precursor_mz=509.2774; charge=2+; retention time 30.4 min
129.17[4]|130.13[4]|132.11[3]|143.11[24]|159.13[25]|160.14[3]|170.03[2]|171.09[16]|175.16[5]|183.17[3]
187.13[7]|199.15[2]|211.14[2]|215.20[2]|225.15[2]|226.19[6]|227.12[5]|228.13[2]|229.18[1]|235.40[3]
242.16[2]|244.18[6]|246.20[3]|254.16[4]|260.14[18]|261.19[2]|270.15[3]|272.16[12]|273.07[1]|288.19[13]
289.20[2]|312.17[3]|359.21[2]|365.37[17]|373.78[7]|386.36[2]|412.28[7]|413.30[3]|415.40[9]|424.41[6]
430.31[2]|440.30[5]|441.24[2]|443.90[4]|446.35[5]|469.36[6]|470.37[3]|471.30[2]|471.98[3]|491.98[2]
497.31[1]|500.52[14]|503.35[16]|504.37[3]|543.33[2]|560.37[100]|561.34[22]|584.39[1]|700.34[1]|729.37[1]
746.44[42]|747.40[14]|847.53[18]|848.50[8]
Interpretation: GLTWGGSLAR
Probability correct: 99%
Molecular formula: C45H72N14O13
Theoretical neutral mass: 1016.5403 Da
Precursor error: -0.1 ppm
Explained intensity: 71%
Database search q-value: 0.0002
Source protein: Glutamate dehydrogenase (Ccel_2430, B8I5M4)
Precursor neutral mass: 1016.540 Da
Order taken from the database: G1-L2
Labelled peaks: a2 (143.11), imm. W (159.13), b2 (171.09), y1 (175.16), a3 (244.18), y2 (246.20), b3-18 (254.16), b3 (272.16), y3 (359.21), y7^2 (373.78), y8-18^2 (415.40), y8^2 (424.41), b4-18 (440.30), b4-18 iso1 (441.24), y4 (446.35), b5-18 (497.31), parent-18^2 (500.52), y5 (503.35), y5 iso1 (504.37), y6 (560.37), y6 iso1 (561.34), y7 (746.44), y7 iso1 (747.40), y8 (847.53), y8 iso1 (848.50)

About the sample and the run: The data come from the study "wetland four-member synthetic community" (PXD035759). Proteins were subjected to digestion with trypsin. Setup: LTQ Orbitrap Elite, HCD. The fragment scans are low resolution (about ±0.5 m/z).